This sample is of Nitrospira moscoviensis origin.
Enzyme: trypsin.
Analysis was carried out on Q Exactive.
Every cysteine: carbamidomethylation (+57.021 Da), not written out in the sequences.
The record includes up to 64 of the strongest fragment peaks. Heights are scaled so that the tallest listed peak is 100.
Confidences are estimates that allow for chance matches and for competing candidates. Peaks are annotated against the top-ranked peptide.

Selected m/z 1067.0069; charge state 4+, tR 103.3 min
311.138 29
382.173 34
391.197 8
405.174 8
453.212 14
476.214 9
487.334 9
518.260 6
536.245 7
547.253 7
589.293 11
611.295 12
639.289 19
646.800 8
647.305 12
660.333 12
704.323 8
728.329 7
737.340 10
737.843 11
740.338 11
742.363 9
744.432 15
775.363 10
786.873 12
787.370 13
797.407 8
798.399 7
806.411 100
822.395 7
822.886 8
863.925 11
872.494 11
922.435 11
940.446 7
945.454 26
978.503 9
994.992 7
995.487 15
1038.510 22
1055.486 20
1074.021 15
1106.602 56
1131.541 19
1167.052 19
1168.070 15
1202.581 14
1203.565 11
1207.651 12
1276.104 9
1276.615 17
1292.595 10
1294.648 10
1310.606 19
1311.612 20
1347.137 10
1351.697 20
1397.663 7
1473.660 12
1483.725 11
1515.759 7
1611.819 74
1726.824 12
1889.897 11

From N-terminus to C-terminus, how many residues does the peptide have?
40 residues in total.

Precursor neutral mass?
The calculation (m/z − 1.00728) × 4 returns 4263.998 Da.

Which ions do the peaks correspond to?
* 487.334 = y4+
* 744.432 = y7+
* 872.494 = y8+
* 1106.602 = y10+
* 1207.651 = y11+
* 1351.697 = y13+
* 1611.819 = y15+
* 806.411 = y15++
* 1726.824 = y16+
* 863.925 = y16++
* 1889.897 = y17+
* 945.454 = y17++
* 994.992 = y18++
* 1038.510 = y19++
* 1074.021 = y20++
* 1131.541 = y21++
* 1167.052 = y22++
* 1202.581 = y23++
* 1276.104 = y24++
* 1311.612 = y25++
* 1347.137 = y26++
* 311.138 = b2+
* 382.173 = b3+
* 453.212 = b4+
* 639.289 = b5+
* 740.338 = b6+
* 940.446 = b8+
* 1055.486 = b9+
* 1310.606 = b12+
* 1473.660 = b13+
* 797.407 = y15-H2O++
* 922.435 = b8-H2O+
* 1292.595 = b12-H2O+
* 611.295 = a5+
* 405.174 = internal FAAD
* 518.260 = internal PSAYV
* 589.293 = internal PSAYVA
* 995.487 = y18++ isotope
* 1276.615 = y24++ isotope

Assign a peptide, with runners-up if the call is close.
YFAAWTSLDPSAYVAAFAADASVYDPYGSTPHQGAEALRK [99%]

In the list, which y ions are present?
y4, y7, y8, y10, y11, y13, y15, y16, y17, y18, y19, y20, y21, y22, y23, y24, y25 and y26.

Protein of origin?
Putative Steroid Delta-isomerase (NITMOv2_2424, A0A0K2GE06), residues 15 to 54.

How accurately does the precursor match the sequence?
The theoretical value, m/z 1067.0117, yields a relative error of -4.5 ppm.

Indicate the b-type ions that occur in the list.
b2, b3, b4, b5, b6, b8, b9, b12 and b13.